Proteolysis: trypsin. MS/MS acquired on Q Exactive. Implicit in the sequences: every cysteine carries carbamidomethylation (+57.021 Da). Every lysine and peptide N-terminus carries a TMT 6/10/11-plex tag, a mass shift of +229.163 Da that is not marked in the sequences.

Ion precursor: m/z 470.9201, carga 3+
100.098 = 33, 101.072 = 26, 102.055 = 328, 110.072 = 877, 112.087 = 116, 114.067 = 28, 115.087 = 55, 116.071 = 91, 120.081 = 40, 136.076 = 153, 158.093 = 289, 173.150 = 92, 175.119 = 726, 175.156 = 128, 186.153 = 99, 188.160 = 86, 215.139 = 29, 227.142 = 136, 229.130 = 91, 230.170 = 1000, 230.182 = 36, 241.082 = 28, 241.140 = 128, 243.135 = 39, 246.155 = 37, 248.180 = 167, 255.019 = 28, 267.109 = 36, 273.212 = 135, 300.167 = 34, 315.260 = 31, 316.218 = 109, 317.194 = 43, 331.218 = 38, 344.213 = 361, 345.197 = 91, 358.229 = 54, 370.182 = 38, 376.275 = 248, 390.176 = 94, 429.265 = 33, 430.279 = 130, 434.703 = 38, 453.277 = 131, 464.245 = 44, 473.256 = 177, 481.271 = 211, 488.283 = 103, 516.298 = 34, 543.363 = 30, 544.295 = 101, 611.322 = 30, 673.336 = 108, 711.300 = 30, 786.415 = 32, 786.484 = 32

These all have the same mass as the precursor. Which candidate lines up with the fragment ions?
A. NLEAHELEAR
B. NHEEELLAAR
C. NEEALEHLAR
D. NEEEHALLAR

It's B: NHEEELLAAR. b and y ions that find a matching peak: 4 for A, 10 for B, 6 for C and 6 for D.

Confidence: near certain
Fragment matches: 102.055 = immonium E, 110.072 = immonium H, 112.087 = immonium R-NH3, 158.093 = y1-NH3, 175.119 = y1, 215.139 = EL-CO internal, 229.130 = y2-NH3, 230.170 = tag ion, 241.140 = b2++, 243.135 = EL internal, 246.155 = y2, 267.109 = HE internal, 300.167 = y3-NH3, 316.218 = a1, 317.194 = y3, 344.213 = b1, 370.182 = b4++, 430.279 = y4, 434.703 = b5++, 453.277 = a2, 464.245 = b2-NH3, 481.271 = b2, 543.363 = y5